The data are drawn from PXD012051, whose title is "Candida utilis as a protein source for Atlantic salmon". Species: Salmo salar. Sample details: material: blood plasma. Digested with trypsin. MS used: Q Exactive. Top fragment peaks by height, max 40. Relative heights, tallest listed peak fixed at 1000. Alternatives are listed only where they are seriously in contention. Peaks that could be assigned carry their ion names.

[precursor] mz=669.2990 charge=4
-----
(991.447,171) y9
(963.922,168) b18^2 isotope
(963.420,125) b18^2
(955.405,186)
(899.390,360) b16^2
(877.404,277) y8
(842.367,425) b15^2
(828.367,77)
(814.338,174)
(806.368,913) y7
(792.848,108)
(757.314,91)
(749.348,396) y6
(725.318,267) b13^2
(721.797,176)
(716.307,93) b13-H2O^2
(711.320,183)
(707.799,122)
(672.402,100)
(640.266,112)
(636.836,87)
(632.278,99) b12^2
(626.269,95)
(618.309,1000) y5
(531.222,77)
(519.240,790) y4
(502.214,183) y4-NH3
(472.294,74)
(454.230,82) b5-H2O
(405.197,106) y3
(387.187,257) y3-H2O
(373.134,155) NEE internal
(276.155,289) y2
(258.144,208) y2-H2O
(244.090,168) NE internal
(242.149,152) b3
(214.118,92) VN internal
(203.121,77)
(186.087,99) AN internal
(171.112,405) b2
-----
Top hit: GLATEGKDHC(cam)HGWYANAGMVNEEK
Confidence: 99%
Share of listed intensity explained: 81%
Cleavages seen: 12 of 23
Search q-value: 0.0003
Protein match: Complement C4 (LOC106573398, A0ABM3EVL7)
Taxon: Salmo salar
Precursor neutral mass: 2673.167 Da
Order not fixed by the main ion series: G1-L2, T4-G12, Y14-A15, E23-K24